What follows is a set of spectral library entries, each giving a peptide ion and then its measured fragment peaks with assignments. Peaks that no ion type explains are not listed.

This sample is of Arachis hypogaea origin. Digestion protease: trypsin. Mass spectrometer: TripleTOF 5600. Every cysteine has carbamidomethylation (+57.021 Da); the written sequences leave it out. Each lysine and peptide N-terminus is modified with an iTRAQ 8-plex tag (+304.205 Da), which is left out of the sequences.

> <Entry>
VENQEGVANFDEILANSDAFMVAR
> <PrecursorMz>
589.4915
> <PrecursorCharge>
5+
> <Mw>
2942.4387
mass/charge	norm. int.	Annotation
158.094	40	y1-NH3
175.120	100	y1
246.154	18	y2
328.195	25	y3-NH3
345.230	39	y3
404.288	73	b1
476.256	74	y4
533.319	62	b2
623.329	54	y5
647.362	44	b3
694.363	41	y6
775.417	29	b4
904.471	23	b5
944.449	27	b6-NH3
961.494	34	b6
1010.485	23	y9
1060.569	23	b7
1081.526	39	y10
//
Match confidence: 0.99

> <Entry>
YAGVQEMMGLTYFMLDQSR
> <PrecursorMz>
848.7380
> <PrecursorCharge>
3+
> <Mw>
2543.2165
mass/charge	norm. int.	Annotation
104.052	54	imm(M)
158.095	50	y1-NH3
175.119	100	y1
305.212	49	whole tag
390.203	78	y3
440.278	46	a1
468.280	96	b1
505.246	61	y4
539.313	58	b2
596.332	59	b3
618.324	54	y5
695.409	41	b4
749.366	60	y6
952.501	91	b6
1059.485	78	y8
1083.531	69	b7
1160.531	65	y9
1330.628	33	y11
//
Match confidence: 0.99

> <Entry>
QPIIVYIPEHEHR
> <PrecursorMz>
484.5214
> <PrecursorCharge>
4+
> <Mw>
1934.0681
mass/charge	norm. int.	Annotation
110.072	92	imm(H)
136.075	100	imm(Y)
175.119	50	y1
312.178	23	y2
433.265	86	b1
441.226	15	y3
578.286	18	y4
689.322	14	y5-H2O
804.386	48	y6
1080.530	21	y8
//
Match confidence: 0.99